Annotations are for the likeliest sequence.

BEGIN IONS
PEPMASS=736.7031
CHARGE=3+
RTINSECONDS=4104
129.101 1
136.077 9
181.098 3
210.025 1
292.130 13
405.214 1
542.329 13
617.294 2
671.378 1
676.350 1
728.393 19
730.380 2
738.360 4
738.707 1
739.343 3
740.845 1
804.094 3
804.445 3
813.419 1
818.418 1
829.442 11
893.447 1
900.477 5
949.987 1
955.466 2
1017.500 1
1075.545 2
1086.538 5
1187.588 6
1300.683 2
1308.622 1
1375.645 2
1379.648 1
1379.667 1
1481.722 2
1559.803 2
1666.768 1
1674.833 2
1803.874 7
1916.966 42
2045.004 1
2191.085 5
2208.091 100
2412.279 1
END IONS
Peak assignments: 542.329 = y5+; 671.378 = y6+; 728.393 = y7+; 829.442 = y8+; 900.477 = y9+; 1086.538 = y11+; 1187.588 = y12+; 1300.683 = y13+; 1559.803 = y15+; 1674.833 = y16+; 1803.874 = y17+; 1916.966 = y18+; 2045.004 = y19+; 292.130 = b2+; 405.214 = b3+; 1308.622 = b11+; 1379.648 = b12+; 740.845 = b13++; 1666.768 = b15+; 129.101 = y1-H2O+; 893.447 = y17-H2O++; 949.987 = y18-H2O++; 2208.091 = precursor+; 136.077 = imm. Y
Peptide matches:
#1 YQLEDMKITGEATGEPLQGK (99%)
Theoretical neutral mass: 2207.0780 Da; Precursor error: +4.3 ppm; Matched intensity: 86%; Backbone bonds with an ion: 13 of 19; Observed mass: 2207.087 Da; Order not shown by the fragments: M6-K7, G10-E11, P16-K20

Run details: Organism of origin: Pseudomonas fluorescens. Conditions of this sample: material: cells; medium: BHI broth; time: 24 h growth; extract: whole-cell lysate, tryptic digest. The digest was prepared with trypsin. Spectra from TripleTOF 6600.